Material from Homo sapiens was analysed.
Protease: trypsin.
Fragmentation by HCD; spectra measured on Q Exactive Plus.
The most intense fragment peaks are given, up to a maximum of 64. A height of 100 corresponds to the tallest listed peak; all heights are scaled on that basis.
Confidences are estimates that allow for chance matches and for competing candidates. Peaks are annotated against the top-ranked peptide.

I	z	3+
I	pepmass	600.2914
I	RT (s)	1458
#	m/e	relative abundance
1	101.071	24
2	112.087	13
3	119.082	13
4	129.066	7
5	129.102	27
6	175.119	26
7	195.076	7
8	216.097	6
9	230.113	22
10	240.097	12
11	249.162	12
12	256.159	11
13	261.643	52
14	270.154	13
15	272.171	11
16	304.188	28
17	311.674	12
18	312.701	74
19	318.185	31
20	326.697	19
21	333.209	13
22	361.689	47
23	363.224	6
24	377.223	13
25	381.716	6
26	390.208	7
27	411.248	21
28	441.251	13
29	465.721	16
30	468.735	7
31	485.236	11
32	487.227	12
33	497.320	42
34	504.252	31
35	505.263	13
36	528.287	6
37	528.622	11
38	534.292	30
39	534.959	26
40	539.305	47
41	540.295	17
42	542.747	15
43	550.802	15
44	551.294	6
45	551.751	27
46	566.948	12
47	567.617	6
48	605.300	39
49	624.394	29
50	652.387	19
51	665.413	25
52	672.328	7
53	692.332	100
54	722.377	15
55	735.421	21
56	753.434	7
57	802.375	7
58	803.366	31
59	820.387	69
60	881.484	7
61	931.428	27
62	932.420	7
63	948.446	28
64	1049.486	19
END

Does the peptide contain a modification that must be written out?
Yes, phosphorylation on S4.

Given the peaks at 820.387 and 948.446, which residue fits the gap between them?
gap=128.059; residue=glutamine (Q); residue mass=128.059

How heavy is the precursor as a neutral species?
Applying (m/z − 1.00728) × 3 yields 1797.852 Da.

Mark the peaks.
175.12,y1
390.21,y3
504.25,y4
605.30,y5
692.33,y6
820.39,y7
948.45,y8
1049.49,y9
487.23,y4-NH3
802.38,y7-H2O
803.37,y7-NH3
931.43,y8-NH3
465.72,y8-H2O++
411.25,b4-H3PO4
539.31,b5-H3PO4
270.15,b5-H3PO4++
652.39,b6-H3PO4
326.70,b6-H3PO4++
753.43,b7-H3PO4
377.22,b7-H3PO4++
881.48,b8-H3PO4
441.25,b8-H3PO4++
216.10,int. QS
230.11,int. TQ
101.07,immonium Q
112.09,immonium R-NH3

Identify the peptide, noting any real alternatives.
RKGS[+79.9663]QITQQSTNQSR, probability 0.99